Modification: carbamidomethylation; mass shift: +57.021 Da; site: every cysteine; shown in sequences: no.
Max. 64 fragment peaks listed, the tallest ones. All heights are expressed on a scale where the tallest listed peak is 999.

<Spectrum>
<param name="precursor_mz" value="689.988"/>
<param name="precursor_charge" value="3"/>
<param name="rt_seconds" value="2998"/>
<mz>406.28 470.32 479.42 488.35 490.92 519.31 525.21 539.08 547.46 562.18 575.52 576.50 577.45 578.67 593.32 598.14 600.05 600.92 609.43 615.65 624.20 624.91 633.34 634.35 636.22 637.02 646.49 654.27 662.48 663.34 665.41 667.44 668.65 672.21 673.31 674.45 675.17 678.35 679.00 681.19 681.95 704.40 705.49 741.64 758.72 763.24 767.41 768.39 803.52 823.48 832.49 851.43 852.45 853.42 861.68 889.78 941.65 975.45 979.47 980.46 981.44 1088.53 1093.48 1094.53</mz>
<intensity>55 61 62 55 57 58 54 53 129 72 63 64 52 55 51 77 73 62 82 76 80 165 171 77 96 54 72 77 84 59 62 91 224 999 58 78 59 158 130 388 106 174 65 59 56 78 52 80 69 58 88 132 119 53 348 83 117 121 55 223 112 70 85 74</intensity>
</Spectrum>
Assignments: 861.68 is y16^2 | 980.46 is y9 | 704.40 is y7 | 633.34 is y6 | 851.43 is y8 | 547.46 is y10^2 | 975.45 is b8 | 941.65 is y17^2 | 981.44 is y9 13C | 1093.48 is y10 | 889.78 is b15^2 | 609.43 is b10^2 | 768.39 is y14^2 | 634.35 is y6 13C | 1094.53 is y10 13C | 1088.53 is b9 | 705.49 is y7 13C | 519.31 is y5 | 490.92 is y9^2 | 406.28 is y4
Possible identities:
1. WCDAKQSVIEM[Oxidation]ANLDGSK | near certain
Mods: oxidation on M11
Calculated monoisotopic mass: 2066.9401 Da
Share of listed intensity explained: 33%
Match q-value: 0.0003

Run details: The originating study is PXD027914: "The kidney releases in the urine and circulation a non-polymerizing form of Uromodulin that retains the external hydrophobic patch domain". The sample material stems from Homo sapiens. The sample: method: Orbitrap Fusion Lumos, chymotrypsin digest, CID. Proteolysis: chymotrypsin. The experiment used CID for fragmentation. Fragment tolerance: 0.5 m/z.